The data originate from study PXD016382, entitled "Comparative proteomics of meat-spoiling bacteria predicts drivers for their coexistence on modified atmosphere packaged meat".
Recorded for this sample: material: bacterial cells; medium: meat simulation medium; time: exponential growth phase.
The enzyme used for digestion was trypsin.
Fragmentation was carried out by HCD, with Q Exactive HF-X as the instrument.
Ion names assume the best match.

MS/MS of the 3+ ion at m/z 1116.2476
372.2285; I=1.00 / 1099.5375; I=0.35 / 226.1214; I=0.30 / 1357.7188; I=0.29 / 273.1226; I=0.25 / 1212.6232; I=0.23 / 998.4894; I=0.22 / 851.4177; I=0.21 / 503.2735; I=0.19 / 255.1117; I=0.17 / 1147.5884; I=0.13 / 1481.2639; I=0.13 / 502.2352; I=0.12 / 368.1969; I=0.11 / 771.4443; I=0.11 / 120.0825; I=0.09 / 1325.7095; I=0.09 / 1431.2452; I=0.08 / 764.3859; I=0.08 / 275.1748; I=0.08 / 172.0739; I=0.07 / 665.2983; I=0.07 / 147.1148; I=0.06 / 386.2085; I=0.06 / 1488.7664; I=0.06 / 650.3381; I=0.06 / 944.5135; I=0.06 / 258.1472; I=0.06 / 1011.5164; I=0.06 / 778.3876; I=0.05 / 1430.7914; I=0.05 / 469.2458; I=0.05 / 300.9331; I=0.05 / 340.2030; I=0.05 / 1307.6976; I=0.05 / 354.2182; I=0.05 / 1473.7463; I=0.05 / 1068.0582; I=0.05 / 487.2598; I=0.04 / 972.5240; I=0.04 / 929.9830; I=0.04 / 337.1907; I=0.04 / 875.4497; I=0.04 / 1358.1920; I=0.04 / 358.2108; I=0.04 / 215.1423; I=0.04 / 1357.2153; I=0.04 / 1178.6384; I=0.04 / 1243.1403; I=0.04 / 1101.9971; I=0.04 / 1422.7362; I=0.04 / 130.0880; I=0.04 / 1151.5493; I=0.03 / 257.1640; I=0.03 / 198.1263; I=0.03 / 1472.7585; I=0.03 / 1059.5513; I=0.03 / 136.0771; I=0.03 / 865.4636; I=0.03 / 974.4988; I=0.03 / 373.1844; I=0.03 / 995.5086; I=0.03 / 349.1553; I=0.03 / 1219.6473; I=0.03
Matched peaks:
| m/z | ion |
|---|---|
| 147.11 | y1 +K |
| 275.17 | y2 +Q |
| 372.23 | y3 +P |
| 503.27 | y4 +M |
| 650.34 | y5 +F |
| 764.39 | y6 +N |
| 851.42 | y7 +S |
| 998.49 | y8 +F |
| 1099.54 | y9 +T |
| 1212.62 | y10 +L |
| 1325.71 | y11 +L |
| 1488.77 | y12 +Y |
| 995.51 | y16(2+) |
| 1243.14 | y20(2+) |
| 1357.22 | y22(2+) +DL |
| 1481.26 | y24(2+) +TF |
| 172.07 | b2 +GN |
| 273.12 | b3 +T |
| 386.21 | b4 +I |
| 487.26 | b5 +T |
| 1147.59 | b10 |
| 1357.72 | b12 +PL |
| 865.46 | b15(2+) +PQF |
| 929.98 | b16(2+) +E |
| 1011.52 | b17(2+) +Y |
| 1068.06 | b18(2+) +L |
| 1422.74 | b24(2+) |
| 130.09 | y1-17 |
| 257.16 | y2-18 |
| 258.15 | y2-17 |
| 354.22 | y3-18 |
| 1307.70 | y11-18 |
| 1472.76 | y24-17(2+) |
| 255.11 | b3-18 |
| 368.20 | b4-18 |
| 469.25 | b5-18 |
| 1059.55 | b18-17(2+) |
| 358.21 | a4 |
| 198.13 | internal-PQ-28 |
| 215.14 | internal-TI |
| 226.12 | internal-PQ |
| 349.16 | internal-FSN |
| 502.24 | internal-PQFE |
| 665.30 | internal-PQFEY |
| 778.39 | internal-PQFEYL |
| 120.08 | imm(F) |
| 136.08 | imm(Y) |
Shortlist: {"GNTITFDLERPLPQFEYLLTFSNFMPQK": 0.99}
Mods: none
Formula: C156H232N36O44S
Precursor mass error: +13.9 ppm
Backbone bonds with an ion: 21 of 27